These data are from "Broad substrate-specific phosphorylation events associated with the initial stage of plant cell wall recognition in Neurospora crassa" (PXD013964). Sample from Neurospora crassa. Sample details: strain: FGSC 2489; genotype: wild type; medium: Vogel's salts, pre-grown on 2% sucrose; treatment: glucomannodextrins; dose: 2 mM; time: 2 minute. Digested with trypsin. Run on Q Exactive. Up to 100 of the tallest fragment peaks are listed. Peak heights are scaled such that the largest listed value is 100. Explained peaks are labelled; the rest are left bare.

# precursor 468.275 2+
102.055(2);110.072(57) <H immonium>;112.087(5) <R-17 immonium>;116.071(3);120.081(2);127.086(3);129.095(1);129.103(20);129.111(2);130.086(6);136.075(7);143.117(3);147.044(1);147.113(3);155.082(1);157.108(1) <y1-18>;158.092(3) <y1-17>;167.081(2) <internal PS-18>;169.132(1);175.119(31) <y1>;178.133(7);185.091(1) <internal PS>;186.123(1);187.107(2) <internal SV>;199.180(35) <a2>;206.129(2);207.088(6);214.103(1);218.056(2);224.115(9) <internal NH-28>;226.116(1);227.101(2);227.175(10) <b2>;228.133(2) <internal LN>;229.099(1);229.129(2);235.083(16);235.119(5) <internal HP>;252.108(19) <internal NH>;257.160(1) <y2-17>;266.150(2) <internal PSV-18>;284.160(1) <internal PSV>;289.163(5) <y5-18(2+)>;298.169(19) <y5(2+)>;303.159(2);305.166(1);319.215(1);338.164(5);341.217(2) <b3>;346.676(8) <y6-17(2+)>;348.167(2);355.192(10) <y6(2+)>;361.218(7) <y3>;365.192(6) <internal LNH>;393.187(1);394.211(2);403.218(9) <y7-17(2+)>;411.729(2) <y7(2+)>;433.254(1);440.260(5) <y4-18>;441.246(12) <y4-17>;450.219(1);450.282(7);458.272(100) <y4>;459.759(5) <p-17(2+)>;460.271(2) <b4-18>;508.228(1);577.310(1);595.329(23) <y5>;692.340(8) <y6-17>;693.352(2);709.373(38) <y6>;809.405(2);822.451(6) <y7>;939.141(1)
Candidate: LLNHPSVR
Certainty: 99%
Not ruled out: nothing close
Modifications: none | Elemental formula: C41H70N14O11 | Monoisotopic mass: 934.5348 Da | Share of listed intensity explained: 78% | Taxon: Neurospora crassa | Observed mass: 934.535 Da